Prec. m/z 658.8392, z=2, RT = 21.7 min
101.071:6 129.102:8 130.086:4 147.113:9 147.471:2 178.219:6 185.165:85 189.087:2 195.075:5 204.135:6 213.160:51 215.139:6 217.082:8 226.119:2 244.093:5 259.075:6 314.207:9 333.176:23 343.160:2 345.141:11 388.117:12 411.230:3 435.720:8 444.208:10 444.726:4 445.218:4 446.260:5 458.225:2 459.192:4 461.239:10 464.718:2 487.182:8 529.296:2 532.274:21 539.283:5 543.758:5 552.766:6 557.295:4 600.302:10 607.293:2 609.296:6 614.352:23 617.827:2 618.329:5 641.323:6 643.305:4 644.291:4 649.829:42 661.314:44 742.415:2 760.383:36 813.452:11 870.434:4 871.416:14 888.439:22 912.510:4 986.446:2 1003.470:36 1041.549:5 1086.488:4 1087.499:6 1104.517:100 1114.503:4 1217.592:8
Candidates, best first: {"VLTDQVEAQGEK": "very strong"}
Molecular formula: C55H93N15O22
Intensity explained: 84%
Bond coverage: 10 of 11
Observed mass: 1315.664 Da
Specificity: one end was not made by the enzyme
Ion assignments: 1104.517 y10+; 185.165 a2+; 213.160 b2+; 661.314 y6+; 649.829 p-H2O++; 1003.470 y9+; 760.383 y7+; 333.176 y3+; 888.439 y8+; 532.274 y5+; 871.416 y8-NH3+; 345.141 int TDQ; 444.208 y4-NH3+; 461.239 y4+; 600.302 y11-H2O++; 147.113 y1+; 314.207 b3+; 435.720 y8-H2O++; 1217.592 y11+; 217.082 int TD; 129.102 y1-H2O+; 552.766 y10++; 215.139 int LT; 609.296 y11++; 1087.499 y10-NH3+; 101.071 immonium Q; 543.758 y10-H2O++; 244.093 int DQ; 539.283 b5-H2O+; 557.295 b5+; 444.726 y8++; 643.305 y6-H2O+; 870.434 y8-H2O+; 130.086 y1-NH3+; 644.291 y6-NH3+; 445.218 y4-NH3+ M+1; 411.230 b4-H2O+; 189.087 int TD-CO; 458.225 int LTDQ; 343.160 int DQV; 986.446 y9-NH3+; 529.296 a5+

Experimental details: Experimental condition: run type: standard; material: synthetic tryptic peptide pool. Spectra were acquired by HCD fragmentation; the instrument was Orbitrap Fusion ETD. Source: synthetic peptides.